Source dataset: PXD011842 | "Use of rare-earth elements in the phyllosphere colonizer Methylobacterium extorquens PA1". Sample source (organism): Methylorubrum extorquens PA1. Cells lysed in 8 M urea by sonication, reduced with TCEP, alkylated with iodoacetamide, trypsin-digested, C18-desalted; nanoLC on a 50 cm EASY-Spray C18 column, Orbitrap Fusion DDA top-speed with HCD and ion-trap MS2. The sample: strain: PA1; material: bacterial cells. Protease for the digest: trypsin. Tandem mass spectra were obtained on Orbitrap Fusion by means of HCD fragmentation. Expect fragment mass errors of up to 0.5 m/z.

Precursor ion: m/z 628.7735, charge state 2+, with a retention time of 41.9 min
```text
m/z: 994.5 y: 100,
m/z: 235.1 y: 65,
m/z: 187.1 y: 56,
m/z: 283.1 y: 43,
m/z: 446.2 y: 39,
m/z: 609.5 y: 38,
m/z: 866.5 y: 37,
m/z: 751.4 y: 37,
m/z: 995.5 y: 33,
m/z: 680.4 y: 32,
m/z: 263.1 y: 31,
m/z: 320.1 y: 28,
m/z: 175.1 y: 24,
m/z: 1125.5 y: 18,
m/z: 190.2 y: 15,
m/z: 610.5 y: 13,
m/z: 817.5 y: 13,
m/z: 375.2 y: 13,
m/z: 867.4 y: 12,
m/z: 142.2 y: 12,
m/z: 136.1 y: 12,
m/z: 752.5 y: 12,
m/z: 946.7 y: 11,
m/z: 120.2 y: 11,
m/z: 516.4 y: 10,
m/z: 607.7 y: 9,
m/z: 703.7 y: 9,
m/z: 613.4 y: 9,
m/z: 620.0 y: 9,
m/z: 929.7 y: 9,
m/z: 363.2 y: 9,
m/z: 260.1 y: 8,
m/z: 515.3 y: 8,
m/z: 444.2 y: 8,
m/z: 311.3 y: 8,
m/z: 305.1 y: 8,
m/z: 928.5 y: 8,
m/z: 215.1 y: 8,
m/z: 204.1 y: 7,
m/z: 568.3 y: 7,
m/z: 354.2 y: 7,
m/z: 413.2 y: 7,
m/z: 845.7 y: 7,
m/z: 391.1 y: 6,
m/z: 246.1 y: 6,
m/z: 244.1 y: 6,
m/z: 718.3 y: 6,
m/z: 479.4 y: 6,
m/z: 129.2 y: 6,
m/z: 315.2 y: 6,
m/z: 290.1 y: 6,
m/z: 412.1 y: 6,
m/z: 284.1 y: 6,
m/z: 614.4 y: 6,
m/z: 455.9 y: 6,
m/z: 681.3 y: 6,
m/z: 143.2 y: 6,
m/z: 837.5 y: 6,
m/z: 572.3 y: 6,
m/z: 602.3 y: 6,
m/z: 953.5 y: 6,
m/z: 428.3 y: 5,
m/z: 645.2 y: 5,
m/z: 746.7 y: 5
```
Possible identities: {"MMGADAAYGVDR": 0.99}
Modified residues: none; Chemical formula: C51H81N15O18S2; Monoisotopic mass: 1255.5325 Da; Explained intensity: 59%; Bond coverage: 10 of 11; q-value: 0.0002; Source protein: Elongation factor 4 (lepA, B7KR78); Organism: Methylorubrum extorquens; Observed mass: 1255.532 Da; Order not shown by the fragments: G9-V10
Fragment ions: 175.1 [y1], 290.1 [y2], 446.2 [y4], 609.5 [y5], 680.4 [y6], 751.4 [y7], 866.5 [y8], 994.5 [y10], 1125.5 [y11], 263.1 [b2], 320.1 [b3], 391.1 [b4], 428.3 [y4-H2O], 246.1 [b2-NH3], 235.1 [a2], 363.2 [a4], 620.0 [p-H2O^2], 136.1 [imm Y], 610.5 [y5 13C], 681.3 [y6 13C], 752.5 [y7 13C], 867.4 [y8 13C], 995.5 [y10 13C]